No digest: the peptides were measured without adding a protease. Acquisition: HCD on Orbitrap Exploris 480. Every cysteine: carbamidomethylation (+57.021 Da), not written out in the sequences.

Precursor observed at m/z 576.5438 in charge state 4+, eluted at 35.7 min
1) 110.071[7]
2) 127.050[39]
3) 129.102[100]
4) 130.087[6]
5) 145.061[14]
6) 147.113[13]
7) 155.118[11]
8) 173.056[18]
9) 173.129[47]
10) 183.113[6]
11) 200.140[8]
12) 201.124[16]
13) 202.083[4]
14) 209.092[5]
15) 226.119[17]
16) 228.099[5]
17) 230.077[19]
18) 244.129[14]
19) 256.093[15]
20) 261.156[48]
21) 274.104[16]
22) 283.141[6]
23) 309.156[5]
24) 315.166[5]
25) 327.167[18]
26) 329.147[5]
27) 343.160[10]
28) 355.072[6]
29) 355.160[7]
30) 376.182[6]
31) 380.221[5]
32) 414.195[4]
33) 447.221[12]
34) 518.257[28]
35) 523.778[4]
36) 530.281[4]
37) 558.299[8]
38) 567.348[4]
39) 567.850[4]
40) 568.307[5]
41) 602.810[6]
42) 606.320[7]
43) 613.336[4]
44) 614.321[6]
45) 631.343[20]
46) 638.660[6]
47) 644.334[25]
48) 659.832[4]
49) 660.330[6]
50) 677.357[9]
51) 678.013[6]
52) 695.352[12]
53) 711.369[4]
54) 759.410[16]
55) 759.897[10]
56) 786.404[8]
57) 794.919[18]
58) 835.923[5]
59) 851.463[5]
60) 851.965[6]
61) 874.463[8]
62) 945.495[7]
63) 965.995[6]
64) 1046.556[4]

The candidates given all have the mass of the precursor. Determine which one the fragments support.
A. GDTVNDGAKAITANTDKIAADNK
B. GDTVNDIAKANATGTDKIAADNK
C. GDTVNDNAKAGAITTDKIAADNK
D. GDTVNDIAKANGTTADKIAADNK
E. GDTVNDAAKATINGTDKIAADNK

D, i.e. GDTVNDIAKANGTTADKIAADNK. How many b and y ions match? 15 for A, 21 for B, 15 for C, 23 for D and 15 for E.

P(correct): 99%
Ion assignments:
147.11,y1
261.16,y2
376.18,y3
447.22,y4
518.26,y5
631.34,y6
380.22,y7++
874.46,y8
945.50,y9
1046.56,y10
523.78,y10++
602.81,y12++
659.83,y13++
695.35,y14++
794.92,y16++
530.28,y16+++
851.46,y17++
606.32,y18+++
966.00,y19++
644.33,y19+++
677.36,y20+++
173.06,b2
274.10,b3
129.10,y1-H2O
130.09,y1-NH3
244.13,y2-NH3
613.34,y6-H2O
786.40,y16-NH3++
256.09,b3-H2O
355.16,b4-H2O
145.06,a2
173.13,internal-TV-CO
183.11,internal-TV-H2O
200.14,internal-AK
201.12,internal-TV
202.08,internal-ND-CO
230.08,internal-ND
315.17,internal-TVN
329.15,internal-VND
343.16,internal-NDI
660.33,y13++ isotope
851.97,y17++ isotope